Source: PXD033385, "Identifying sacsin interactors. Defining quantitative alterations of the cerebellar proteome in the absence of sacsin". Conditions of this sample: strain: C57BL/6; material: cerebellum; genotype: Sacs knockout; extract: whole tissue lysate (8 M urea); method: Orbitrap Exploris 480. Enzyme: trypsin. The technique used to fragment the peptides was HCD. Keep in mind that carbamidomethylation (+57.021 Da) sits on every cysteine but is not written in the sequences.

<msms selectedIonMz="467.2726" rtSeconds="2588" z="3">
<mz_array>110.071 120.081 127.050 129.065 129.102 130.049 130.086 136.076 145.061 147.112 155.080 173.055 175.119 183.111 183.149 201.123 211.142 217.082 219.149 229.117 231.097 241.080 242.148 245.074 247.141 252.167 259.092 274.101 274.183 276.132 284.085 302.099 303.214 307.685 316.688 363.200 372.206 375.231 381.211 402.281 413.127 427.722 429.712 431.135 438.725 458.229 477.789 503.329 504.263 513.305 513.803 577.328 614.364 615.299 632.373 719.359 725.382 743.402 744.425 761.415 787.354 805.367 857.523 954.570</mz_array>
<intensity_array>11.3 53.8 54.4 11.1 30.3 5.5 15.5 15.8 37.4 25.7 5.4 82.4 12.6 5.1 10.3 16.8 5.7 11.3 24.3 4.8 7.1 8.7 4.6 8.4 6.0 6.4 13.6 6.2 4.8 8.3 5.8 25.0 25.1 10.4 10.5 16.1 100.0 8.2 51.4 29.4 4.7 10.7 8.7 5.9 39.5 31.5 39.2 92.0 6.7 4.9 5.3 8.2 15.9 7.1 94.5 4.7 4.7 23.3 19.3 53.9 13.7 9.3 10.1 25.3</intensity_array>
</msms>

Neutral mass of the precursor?
Take the m/z, subtract 1.00728, multiply what remains by 3, and you get 1398.796 Da.

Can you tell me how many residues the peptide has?
Its length is 13 residues.

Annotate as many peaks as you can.
| m/z | ion |
|---|---|
| 147.112 | y1 |
| 303.214 | y2 |
| 402.281 | y3 |
| 744.425 | y6 |
| 857.523 | y7 |
| 954.570 | y8 |
| 477.789 | y8++ |
| 513.305 | y9++ |
| 577.328 | y11++ |
| 247.141 | b2 |
| 129.102 | y1-H2O |
| 130.086 | y1-NH3 |
| 219.149 | a2 |
| 276.132 | internal FGA |
| 120.081 | imm(F) |
| 513.803 | y9++ M+1 |

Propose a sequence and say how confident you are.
{"VFGAAPLENVVRK": 0.99}

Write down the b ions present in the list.
b2.

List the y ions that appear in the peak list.
y1, y2, y3, y6, y7, y8, y9 and y11.

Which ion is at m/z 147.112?
The ion y1 gives the peak at m/z 147.112; it corresponds to the last residue (K), charge 1+.